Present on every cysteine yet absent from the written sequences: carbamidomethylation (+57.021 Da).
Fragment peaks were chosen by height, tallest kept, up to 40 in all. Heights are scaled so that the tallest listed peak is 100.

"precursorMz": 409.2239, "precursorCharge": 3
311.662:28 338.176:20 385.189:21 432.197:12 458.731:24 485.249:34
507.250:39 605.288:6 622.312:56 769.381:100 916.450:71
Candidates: {"VLPFFHFYR": 0.99}
PTMs: none; Calculated monoisotopic mass: 1224.6444 Da; Precursor mass error: +4.5 ppm; Measured neutral mass: 1224.650 Da
Fragment assignments: 311.662: y4++, 338.176: y2+, 385.189: y5++, 458.731: y6++, 485.249: y3+, 507.250: y7++, 605.288: y4-NH3+, 622.312: y4+, 769.381: y5+, 916.450: y6+

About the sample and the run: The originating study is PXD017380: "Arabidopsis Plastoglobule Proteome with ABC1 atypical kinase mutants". The sample derives from Arabidopsis thaliana. Sample conditions: strain: Col-0; time: 2.5 weeks growth; medium: soil, 16 hour photoperiod. Digestion enzyme: trypsin. Instrument for these spectra: Q Exactive.